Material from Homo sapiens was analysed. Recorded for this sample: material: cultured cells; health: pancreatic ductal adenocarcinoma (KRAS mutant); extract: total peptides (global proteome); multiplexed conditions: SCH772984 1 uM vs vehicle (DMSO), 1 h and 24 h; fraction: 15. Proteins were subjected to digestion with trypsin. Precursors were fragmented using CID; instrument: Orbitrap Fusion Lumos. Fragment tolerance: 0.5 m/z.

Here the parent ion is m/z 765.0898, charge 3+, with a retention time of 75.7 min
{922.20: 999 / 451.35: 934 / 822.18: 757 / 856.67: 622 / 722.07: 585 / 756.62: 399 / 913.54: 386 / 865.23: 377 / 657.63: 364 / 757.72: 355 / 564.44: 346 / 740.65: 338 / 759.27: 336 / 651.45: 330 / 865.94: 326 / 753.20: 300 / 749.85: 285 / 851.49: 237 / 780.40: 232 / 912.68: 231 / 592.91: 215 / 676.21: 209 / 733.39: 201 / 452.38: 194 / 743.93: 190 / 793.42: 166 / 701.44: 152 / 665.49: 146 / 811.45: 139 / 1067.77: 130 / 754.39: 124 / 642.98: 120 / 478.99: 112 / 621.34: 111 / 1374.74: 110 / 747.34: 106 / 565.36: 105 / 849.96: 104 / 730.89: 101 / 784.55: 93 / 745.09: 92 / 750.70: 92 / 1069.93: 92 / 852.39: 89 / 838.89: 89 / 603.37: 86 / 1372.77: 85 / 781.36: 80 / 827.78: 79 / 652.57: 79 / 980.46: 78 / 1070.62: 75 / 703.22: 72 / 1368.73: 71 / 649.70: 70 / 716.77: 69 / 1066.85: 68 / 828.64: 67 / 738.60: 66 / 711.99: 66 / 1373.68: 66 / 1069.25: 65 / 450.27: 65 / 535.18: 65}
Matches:
  (tmtpro)-LTAATHGLDEEAESLK(tmtpro): 0.99
Modifications: a TMTpro tag on the N-terminus and a TMTpro tag on K16
Monoisotopic mass: 2292.2458 Da
Precursor mass error: +0.8 ppm
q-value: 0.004
Protein: Coatomer subunit alpha (COPA, P53621)
Protein's organism: Homo sapiens
Precursor neutral mass: 2292.248 Da
Cleavage: one end was not made by the enzyme
Matched peaks:
450.27 b(6)++
451.35 y(1)
452.38 y(1) 13C
478.99 b(7)++
535.18 b(8)++
564.44 y(2)
565.36 y(2) 13C
592.91 b(9)++
651.45 y(3)
652.57 y(3) 13C
657.63 b(10)++
722.07 b(11)++
759.27 precursor-H2O+++
780.40 y(4)
781.36 y(4) 13C
822.18 b(13)++
851.49 y(5)
856.67 b(14)-H2O++
865.23 b(14)++
922.20 b(15)++
980.46 y(6)